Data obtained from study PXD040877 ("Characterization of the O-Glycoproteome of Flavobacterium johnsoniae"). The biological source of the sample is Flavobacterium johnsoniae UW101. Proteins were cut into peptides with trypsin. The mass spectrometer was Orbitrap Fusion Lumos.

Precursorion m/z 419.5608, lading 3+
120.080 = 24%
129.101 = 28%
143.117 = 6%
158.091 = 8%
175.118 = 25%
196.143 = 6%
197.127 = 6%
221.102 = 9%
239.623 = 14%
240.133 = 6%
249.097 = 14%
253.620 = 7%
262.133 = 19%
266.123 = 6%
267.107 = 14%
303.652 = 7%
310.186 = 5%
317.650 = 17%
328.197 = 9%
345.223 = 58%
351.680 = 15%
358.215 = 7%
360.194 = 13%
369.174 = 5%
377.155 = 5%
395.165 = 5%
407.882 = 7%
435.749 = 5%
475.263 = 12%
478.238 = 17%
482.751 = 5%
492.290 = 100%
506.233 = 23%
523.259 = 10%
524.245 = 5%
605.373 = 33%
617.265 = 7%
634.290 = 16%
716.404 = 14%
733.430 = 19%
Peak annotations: 120.080 F immonium, 158.091 y1-NH3, 175.118 y1, 240.133 b2-H2O, 249.097 EH-H2O internal, 253.620 b4-H2O^2, 266.123 HQ internal, 267.107 EH internal, 317.650 b5-H2O^2, 328.197 y3-NH3, 345.223 y3, 369.174 b3-H2O, 377.155 EHQ-H2O internal, 395.165 EHQ internal, 435.749 y7^2, 475.263 y4-NH3, 492.290 y4, 506.233 b4-H2O, 523.259 KEHQ internal, 524.245 b4, 605.373 y5, 634.290 b5-H2O, 716.404 y6-NH3, 733.430 y6
Peptide matches:
1) EKEHQIFGIR, confident, 99%
PTMs: none
Explained intensity: 72%
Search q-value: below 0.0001
From protein: RNA methyltransferase, TrmH family, group 3 (Fjoh_0406, A5FMX4)
Residues: 2-11
Organism: Flavobacterium johnsoniae
Observed mass: 1255.661 Da
Residues the ladder does not order: E1-E3, G8-I9